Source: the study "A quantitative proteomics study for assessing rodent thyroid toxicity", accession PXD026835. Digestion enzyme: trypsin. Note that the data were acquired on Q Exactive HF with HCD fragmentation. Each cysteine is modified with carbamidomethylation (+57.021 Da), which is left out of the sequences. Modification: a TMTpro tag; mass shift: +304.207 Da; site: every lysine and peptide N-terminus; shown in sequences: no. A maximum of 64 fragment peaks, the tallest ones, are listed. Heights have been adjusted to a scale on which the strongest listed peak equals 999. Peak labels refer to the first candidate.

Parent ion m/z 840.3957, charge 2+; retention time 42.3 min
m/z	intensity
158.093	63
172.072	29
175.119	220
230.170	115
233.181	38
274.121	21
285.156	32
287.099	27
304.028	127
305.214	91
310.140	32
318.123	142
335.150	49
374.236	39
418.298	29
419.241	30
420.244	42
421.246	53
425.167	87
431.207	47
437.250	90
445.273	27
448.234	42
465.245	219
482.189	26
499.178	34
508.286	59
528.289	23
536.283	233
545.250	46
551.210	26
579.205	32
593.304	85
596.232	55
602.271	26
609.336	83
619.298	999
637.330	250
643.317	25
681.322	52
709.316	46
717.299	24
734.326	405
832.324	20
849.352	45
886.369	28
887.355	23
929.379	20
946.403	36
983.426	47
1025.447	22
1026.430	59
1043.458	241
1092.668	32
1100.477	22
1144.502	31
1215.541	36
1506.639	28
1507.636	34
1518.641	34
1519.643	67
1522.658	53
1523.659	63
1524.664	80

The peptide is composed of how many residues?
It has 12 residues.

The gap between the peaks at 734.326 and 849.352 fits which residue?
Here the gap is 115.026, a match for aspartate (D) with its residue mass of 115.027.

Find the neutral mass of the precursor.
Mass (neutral) 1678.777 Da, computed as (m/z − 1.00728) × 2.

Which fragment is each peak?
175.119 (y(1)); 335.150 (y(2)); 448.234 (y(3)); 619.298 (y(5)); 734.326 (y(6)); 849.352 (y(7)); 946.403 (y(8)); 1043.458 (y(9)); 1144.502 (y(10)); 1215.541 (y(11)); 465.245 (b(1)); 536.283 (b(2)); 637.330 (b(3)); 158.093 (y(1)-NH3); 318.123 (y(2)-NH3); 431.207 (y(3)-NH3); 545.250 (y(4)-NH3); 602.271 (y(5)-NH3); 717.299 (y(6)-NH3); 832.324 (y(7)-NH3); 929.379 (y(8)-NH3); 1025.447 (y(9)-H2O); 1026.430 (y(9)-NH3); 437.250 (a(1)); 508.286 (a(2)); 609.336 (a(3)); 172.072 (int(GN)); 274.121 (int(LC)); 285.156 (int(GNL)); 287.099 (int(DGN)); 310.140 (int(PPD)); 425.167 (int(PPDD)); 482.189 (int(PPDDG)); 499.178 (int(PDDGN)); 596.232 (int(PPDDGN)); 305.214 (intact tag)

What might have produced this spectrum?
CATPPDDGNLCR - 0.99

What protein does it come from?
Sorbitol dehydrogenase (Sord, P27867), residues 120 to 131.

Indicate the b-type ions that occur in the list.
b1, b2 and b3.

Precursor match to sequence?
From the calculated m/z, 840.3937, an error of +2.4 ppm follows.

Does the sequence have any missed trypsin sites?
Missed sites: 0.